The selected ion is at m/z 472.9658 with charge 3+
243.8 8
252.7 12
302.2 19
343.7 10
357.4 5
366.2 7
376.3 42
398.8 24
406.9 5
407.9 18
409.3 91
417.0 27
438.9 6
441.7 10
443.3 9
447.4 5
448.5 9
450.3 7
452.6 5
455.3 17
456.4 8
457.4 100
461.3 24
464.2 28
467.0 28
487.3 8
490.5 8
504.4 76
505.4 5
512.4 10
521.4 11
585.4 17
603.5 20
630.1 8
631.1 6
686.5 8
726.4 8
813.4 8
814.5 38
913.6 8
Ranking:
1) (+229.16)-EILTQVQK(+229.16) (99%)
Calculated mass: 1415.8754 Da; Precursor error: +0.1 ppm; Explained intensity: 64%; Backbone bonds with an ion: 5 of 7; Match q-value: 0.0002; From protein: Clusterin-associated protein 1 (CLUAP1, Q96AJ1); Residues: 191-198; Protein's organism: Homo sapiens
Ions assigned:
- y2^2, 252.7
- y3^2, 302.2
- b4^2, 343.7
- y4-H2O^2, 357.4
- y4^2, 366.2
- y1, 376.3
- b5-H2O^2, 398.8
- b5^2 or y5-H2O^2, 407.9
- y5^2, 417.0
- b6-H2O^2, 448.5
- b6^2, 457.4
- parent-H2O^3, 467.0
- y2-NH3, 487.3
- y2, 504.4
- y2 M+1, 505.4
- b7-H2O^2, 512.4
- b3, 585.4
- y3, 603.5
- b4, 686.5
- b5, 814.5
- b6, 913.6

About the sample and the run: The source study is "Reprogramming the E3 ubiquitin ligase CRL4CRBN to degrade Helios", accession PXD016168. Organism(s): Homo sapiens. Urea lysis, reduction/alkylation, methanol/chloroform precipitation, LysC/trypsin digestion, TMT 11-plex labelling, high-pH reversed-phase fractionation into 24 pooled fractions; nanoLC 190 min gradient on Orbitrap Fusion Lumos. Sample details: run type: fraction series; strain: Jurkat; material: cells; health: T-cell acute lymphoblastic leukemia cell line; time: 4 hours; tmt channels: vehicle (DMSO) x3, ALV1 1 µM, ALV2 1 µM; fraction: 9. Digestion of the proteins employed trypsin. These are CID spectra acquired on Orbitrap Fusion Lumos. MS2 resolution: low (0.5 m/z tolerance).